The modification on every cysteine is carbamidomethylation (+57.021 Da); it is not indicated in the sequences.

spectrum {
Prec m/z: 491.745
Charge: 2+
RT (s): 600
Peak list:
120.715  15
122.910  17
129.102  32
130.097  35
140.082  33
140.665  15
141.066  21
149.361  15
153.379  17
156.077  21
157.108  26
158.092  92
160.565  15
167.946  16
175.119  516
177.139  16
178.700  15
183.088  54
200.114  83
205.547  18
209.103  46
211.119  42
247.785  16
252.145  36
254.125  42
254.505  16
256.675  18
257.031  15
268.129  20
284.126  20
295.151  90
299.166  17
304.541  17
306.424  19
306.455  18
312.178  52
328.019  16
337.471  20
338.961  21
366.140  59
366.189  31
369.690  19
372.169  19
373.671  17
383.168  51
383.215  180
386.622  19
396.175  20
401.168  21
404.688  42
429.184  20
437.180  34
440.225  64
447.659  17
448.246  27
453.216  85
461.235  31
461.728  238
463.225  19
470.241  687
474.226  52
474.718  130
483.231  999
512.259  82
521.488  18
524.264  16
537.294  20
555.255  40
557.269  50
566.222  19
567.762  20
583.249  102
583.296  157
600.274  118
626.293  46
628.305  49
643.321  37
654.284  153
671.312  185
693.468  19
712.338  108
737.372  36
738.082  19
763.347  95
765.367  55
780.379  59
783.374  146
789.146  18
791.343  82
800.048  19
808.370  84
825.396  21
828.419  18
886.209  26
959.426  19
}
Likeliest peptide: (+43.01)-RAEAEAHR
Certainty: near certain
Mods: carbamylation on the N-terminus | Theoretical neutral mass: 981.4740 Da | Matched intensity: 56% | Backbone bonds with an ion: 7 of 7 | Source protein: Coiled-coil domain-containing protein 88B (CCDC88B, A6NC98) | Order not fixed by the main ion series: none
Peak identities:
- 157.108: y1-H2O
- 158.092: y1-NH3
- 175.119: y1
- 200.114: b1
- 209.103: int(AH)
- 254.125: b2-NH3
- 295.151: y2-NH3
- 312.178: y2
- 366.189: y3-NH3
- 383.168: b3-NH3
- 383.215: y3
- 396.175: b7-NH3^2
- 401.168: int(AEAE)
- 404.688: b7^2
- 483.231: p-NH3^2
- 512.259: y4
- 583.249: b5-NH3
- 583.296: y5
- 600.274: b5
- 654.284: b6-NH3
- 671.312: b6
- 712.338: y6
- 765.367: y7-H2O
- 780.379: a7
- 783.374: y7
- 791.343: b7-NH3
- 808.370: b7

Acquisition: The biological material was derived from Homo sapiens. Proteins from tissues or cells fractionated by SDS-PAGE (gel bands) or tryptic peptides fractionated by basic pH reversed-phase chromatography; fractions analysed by LC-MS/MS on LTQ Orbitrap Velos or Elite with high-resolution MS and MS/MS. Conditions of this sample: clinical group: histologically normal; time: adult; material: monocytes; extract: basic reversed-phase peptide fractionation; method: basic reversed-phase fractionation, LTQ Orbitrap Elite; fraction: 20. The proteins were cleaved with trypsin. The technique used to fragment the peptides was HCD.